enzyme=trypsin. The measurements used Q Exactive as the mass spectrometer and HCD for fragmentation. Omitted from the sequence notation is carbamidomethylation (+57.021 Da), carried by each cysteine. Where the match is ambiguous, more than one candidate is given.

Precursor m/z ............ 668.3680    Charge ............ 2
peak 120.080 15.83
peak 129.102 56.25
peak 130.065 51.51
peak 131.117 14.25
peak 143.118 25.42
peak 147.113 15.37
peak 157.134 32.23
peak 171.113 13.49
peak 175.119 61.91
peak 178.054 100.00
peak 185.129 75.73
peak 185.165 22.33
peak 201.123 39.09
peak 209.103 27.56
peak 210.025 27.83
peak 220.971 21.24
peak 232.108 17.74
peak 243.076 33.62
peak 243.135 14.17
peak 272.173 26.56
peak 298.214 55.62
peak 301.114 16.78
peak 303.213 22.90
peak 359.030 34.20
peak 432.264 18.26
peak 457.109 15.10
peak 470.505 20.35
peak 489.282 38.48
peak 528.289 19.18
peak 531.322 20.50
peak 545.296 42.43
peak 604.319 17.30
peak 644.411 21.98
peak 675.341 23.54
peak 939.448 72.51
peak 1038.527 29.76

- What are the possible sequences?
  IALVTYADGEKR [near certain, 99%]

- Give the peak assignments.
  a_2+ 157.134
y_1+ 175.119
b_2+ 185.129
b_3+ 298.214
y_2+ 303.213
y_3+ 432.264
y_4+ 489.282
y_6+ 675.341
y_8+ 939.448
y_9+ 1038.527

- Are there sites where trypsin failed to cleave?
  1, C-terminal to K11.

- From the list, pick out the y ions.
  y1, y2, y3, y4, y6, y8 and y9.

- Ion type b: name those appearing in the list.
  b2 and b3.

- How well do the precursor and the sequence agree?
  Since the calculated m/z is 668.3670, the error works out to +1.5 ppm.